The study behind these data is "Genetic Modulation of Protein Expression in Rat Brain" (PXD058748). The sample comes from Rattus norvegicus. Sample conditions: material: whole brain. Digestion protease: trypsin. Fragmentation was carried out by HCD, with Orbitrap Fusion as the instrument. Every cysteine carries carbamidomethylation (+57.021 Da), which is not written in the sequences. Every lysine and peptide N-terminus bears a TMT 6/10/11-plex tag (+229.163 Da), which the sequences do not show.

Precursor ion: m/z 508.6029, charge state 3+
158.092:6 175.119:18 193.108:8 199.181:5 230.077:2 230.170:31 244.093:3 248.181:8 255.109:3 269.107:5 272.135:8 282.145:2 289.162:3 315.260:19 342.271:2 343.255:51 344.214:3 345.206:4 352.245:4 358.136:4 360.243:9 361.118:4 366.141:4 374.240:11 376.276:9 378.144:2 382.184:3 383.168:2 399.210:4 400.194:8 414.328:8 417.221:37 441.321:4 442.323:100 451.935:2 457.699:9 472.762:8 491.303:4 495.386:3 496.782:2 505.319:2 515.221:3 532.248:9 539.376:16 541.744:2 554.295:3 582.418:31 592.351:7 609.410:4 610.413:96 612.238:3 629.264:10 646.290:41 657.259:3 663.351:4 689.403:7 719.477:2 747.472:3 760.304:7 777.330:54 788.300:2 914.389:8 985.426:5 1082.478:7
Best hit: IVPAHMNDQNR (prob. 99%)
Chemical formula: C61[13C]4H107N20[15N]O19S | Calculated mass: 1522.7877 Da | Precursor mass error: -0.6 ppm | Matched intensity: 84% | Neutral mass: 1522.787 Da | Order not fixed by the main ion series: none
Labelled peaks:
| m/z | ion |
|---|---|
| 442.323 | b(2) |
| 610.413 | b(4) |
| 777.330 | y(6) |
| 343.255 | b(1) |
| 646.290 | y(5) |
| 417.221 | y(3) |
| 582.418 | a(4) |
| 230.170 | tag ion |
| 315.260 | a(1) |
| 175.119 | y(1) |
| 539.376 | b(3) |
| 374.240 | b(5)(2+) |
| 629.264 | y(5)-17 |
| 457.699 | y(7)(2+) |
| 532.248 | y(4) |
| 414.328 | a(2) |
| 914.389 | y(7) |
| 400.194 | y(3)-17 |
| 272.135 | y(2)-17 |
| 1082.478 | y(9) |
| 760.304 | y(6)-17 |
| 158.092 | y(1)-17 |
| 985.426 | y(8) |
| 269.107 | int. HM |
| 399.210 | y(3)-18 |
| 361.118 | int. MND |
| 358.136 | int. NDQ |
| 289.162 | y(2) |
| 554.295 | b(8)(2+) |
| 244.093 | int. DQ |
| 747.472 | b(5) |
| 515.221 | y(4)-17 |
| 719.477 | a(5) |
| 230.077 | int. ND |
| 541.744 | y(9)(2+) |
| 496.782 | b(7)(2+) |